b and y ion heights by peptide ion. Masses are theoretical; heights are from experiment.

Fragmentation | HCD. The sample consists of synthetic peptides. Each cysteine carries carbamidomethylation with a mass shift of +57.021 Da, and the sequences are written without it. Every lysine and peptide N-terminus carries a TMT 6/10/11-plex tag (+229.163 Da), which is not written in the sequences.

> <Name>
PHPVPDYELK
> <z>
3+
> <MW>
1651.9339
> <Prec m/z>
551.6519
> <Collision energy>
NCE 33
232.645 <10.0> [b2++] | 281.171 <15.0> [b3++] | 330.705 <25.0> [b4++] | 376.276 <55.0> [y1] | 391.237 <2.0> [y4++] | 436.745 <7.0> [b6++] | 464.282 <100.0> [b2] | 489.360 <58.0> [y2] | 497.276 <48.0> [y6++] | 518.277 <2.0> [b7++] |
561.335 <15.0> [b3] | 582.798 <3.0> [b8++] | 618.402 <29.0> [y3] | 660.403 <74.0> [b4] | 781.466 <29.0> [y4] | 872.483 <3.0> [b6] | 896.493 <16.0> [y5] | 993.545 <33.0> [y6]

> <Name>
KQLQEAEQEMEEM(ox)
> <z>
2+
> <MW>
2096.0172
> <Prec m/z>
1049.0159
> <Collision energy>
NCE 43
166.053 <60.3> [y1] | 295.096 <8.8> [y2] | 578.858 <77.9> [b6++] | 587.428 <60.3> [b1] | 643.379 <100.0> [b7++] | 707.409 <50.0> [b8++] | 715.487 <51.5> [b2] | 771.930 <22.1> [b9++] | 828.571 <27.9> [b3] | 956.629 <29.4> [b4] |
1085.672 <32.3> [b5] | 1156.709 <16.2> [b6] | 1285.752 <19.1> [b7] | 1413.810 <4.4> [b8] | 1542.853 <1.5> [b9]

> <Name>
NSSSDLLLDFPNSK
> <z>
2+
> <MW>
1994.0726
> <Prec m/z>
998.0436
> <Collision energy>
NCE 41
344.213 <21.0> [b1] | 376.276 <26.0> [y1] | 431.245 <13.0> [b2] | 463.308 <18.0> [y2] | 518.277 <13.0> [b3] | 577.351 <7.0> [y3] | 605.309 <7.0> [b4] | 674.403 <46.0> [y4] | 720.336 <100.0> [b5] | 821.472 <22.0> [y5] |
833.420 <33.0> [b6] | 936.499 <5.0> [y6] | 946.504 <20.0> [b7] | 1049.583 <3.0> [y7] | 1059.588 <5.0> [b8] | 1174.615 <17.0> [b9] | 1321.684 <1.0> [b10]

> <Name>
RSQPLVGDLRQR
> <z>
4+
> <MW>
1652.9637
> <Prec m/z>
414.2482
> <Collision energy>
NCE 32
175.119 <5.0> [y1] | 286.685 <100.0> [y4++] | 301.185 <4.0> [b3++] | 303.178 <5.0> [y2] | 349.711 <4.0> [b4++] | 372.709 <2.0> [y6++] | 406.253 <13.0> [b5++] | 422.243 <6.0> [y7++] | 455.787 <5.0> [b6++] | 473.303 <3.0> [b2] |
478.785 <3.0> [y8++] | 484.298 <5.0> [b7++] | 527.312 <6.0> [y9++] | 541.811 <72.0> [b8++] | 601.362 <2.0> [b3] | 811.499 <2.0> [b5]

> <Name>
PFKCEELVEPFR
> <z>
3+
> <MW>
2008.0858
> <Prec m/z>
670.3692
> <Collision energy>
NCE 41
175.119 <64.0> [y1] | 322.187 <3.0> [y2] | 327.223 <1.0> [b1] | 416.278 <10.0> [b3++] | 419.240 <90.0> [y3] | 474.291 <9.0> [b2] | 496.294 <6.0> [b4++] | 548.283 <12.0> [y4] | 560.815 <24.0> [b5++] | 625.336 <100.0> [b6++] |
647.351 <12.0> [y5] | 681.878 <62.0> [b7++] | 731.412 <27.0> [b8++] | 760.435 <24.0> [y6] | 768.408 <7.0> [y10++] | 795.934 <22.0> [b9++] | 841.942 <5.0> [y11++] | 889.478 <19.0> [y7] | 917.994 <9.0> [b11++] | 1018.520 <9.0> [y8] |
1120.623 <2.0> [b5] | 1178.551 <19.0> [y9] | 1249.665 <5.0> [b6] | 1362.749 <5.0> [b7] | 1461.818 <1.0> [b8] | 1535.809 <2.0> [y10] | 1682.877 <3.0> [y11]

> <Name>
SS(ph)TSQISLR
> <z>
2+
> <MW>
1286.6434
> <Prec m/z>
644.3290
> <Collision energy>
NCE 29
175.119 <68.0> [y1] | 288.203 <17.0> [y2] | 317.202 <33.0> [b1] | 375.235 <40.0> [y3] | 484.201 <33.0> [b2] | 488.319 <24.0> [y4] | 616.378 <19.0> [y5] | 703.410 <23.0> [y6] | 800.339 <15.0> [b5] | 804.457 <100.0> [y7] |
913.423 <26.0> [b6]

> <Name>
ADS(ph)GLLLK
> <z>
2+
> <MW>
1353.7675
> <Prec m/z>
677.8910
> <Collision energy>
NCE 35
301.207 <27.0> [b1] | 376.276 <100.0> [y1] | 416.234 <77.0> [b2] | 489.360 <46.0> [y2] | 602.444 <34.0> [y3] | 753.338 <15.0> [b5] | 772.549 <44.0> [y5] | 866.422 <20.0> [b6] | 979.506 <13.0> [b7]

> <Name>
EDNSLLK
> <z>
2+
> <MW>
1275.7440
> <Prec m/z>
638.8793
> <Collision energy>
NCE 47
359.213 <47.0> [b1] | 376.276 <87.0> [y1] | 402.263 <17.0> [y5++] | 474.240 <100.0> [b2] | 489.360 <39.0> [y2] | 588.283 <46.0> [b3] | 602.444 <12.0> [y3] | 675.315 <67.0> [b4] | 689.476 <9.0> [y4] | 788.399 <26.0> [b5] |
803.519 <11.0> [y5] | 901.483 <10.0> [b6] | 918.546 <3.0> [y6]

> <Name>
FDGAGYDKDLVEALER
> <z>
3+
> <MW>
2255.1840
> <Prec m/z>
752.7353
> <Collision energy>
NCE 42
175.119 <100.0> [y1] | 304.162 <8.0> [y2] | 377.239 <26.0> [b1] | 417.246 <7.0> [y3] | 488.283 <48.0> [y4] | 492.266 <66.0> [b2] | 549.287 <19.0> [b3] | 617.325 <12.0> [y5] | 620.324 <18.0> [b4] | 651.385 <35.0> [y9++] |
656.851 <6.0> [b8++] | 677.346 <23.0> [b5] | 708.898 <3.0> [y10++] | 714.364 <83.0> [b9++] | 716.394 <11.0> [y6] | 770.906 <33.0> [b10++] | 790.430 <2.0> [y11++] | 818.941 <6.0> [y12++] | 820.440 <16.0> [b11++] | 829.478 <57.0> [y7] |
840.409 <9.0> [b6] | 854.459 <2.0> [y13++] | 882.970 <23.0> [y14++] | 884.962 <27.0> [b12++] | 920.480 <10.0> [b13++] | 940.484 <6.0> [y15++] | 944.505 <11.0> [y8] | 955.436 <31.0> [b7] | 1041.543 <7.0> [b15++] | 1416.790 <2.0> [y10]

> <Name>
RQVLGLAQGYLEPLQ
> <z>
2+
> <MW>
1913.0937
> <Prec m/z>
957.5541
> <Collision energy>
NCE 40
147.076 <100.0> [y1] | 260.160 <63.0> [y2] | 357.213 <38.0> [y3] | 386.271 <15.0> [b1] | 484.316 <17.0> [b7++] | 514.330 <5.0> [b2] | 548.345 <43.0> [b8++] | 576.856 <77.0> [b9++] | 613.398 <5.0> [b3] | 658.388 <22.0> [b10++] |
714.930 <6.0> [b11++] | 726.482 <4.0> [b4] | 779.451 <4.0> [b12++] | 783.504 <6.0> [b5] | 827.978 <1.0> [b13++] | 896.588 <6.0> [b6] | 967.625 <10.0> [b7] | 1095.684 <4.0> [b8] | 1152.705 <13.0> [b9] | 1315.768 <5.0> [b10] |
1428.852 <1.0> [b11] | 1557.895 <2.0> [b12]

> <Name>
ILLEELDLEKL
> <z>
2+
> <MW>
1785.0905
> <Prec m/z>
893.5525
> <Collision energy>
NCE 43
343.254 <100.0> [b1] | 456.338 <62.0> [b2] | 489.360 <6.0> [y2] | 569.422 <6.0> [b3] | 618.402 <4.0> [y3] | 698.465 <5.0> [b4] | 731.486 <4.0> [y4] | 827.508 <5.0> [b5] | 846.513 <1.0> [y5] | 940.592 <1.0> [b6] |
959.597 <1.0> [y6] | 1055.619 <5.0> [b7] | 1217.683 <1.0> [y8]

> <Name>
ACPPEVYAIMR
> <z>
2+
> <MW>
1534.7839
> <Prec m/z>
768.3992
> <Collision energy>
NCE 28
175.119 <32.0> [y1] | 301.207 <54.0> [b1] | 306.159 <4.0> [y2] | 419.243 <4.0> [y3] | 461.238 <100.0> [b2] | 490.281 <4.0> [y4] | 538.284 <9.0> [y9++] | 558.291 <3.0> [b3] | 618.299 <6.0> [y10++] | 653.344 <5.0> [y5] |
752.412 <22.0> [y6] | 784.386 <24.0> [b5] | 883.455 <16.0> [b6] | 978.508 <12.0> [y8] | 1046.518 <7.0> [b7] | 1075.560 <80.0> [y9] | 1117.555 <15.0> [b8] | 1230.639 <8.0> [b9] | 1235.591 <34.0> [y10] | 1361.679 <11.0> [b10]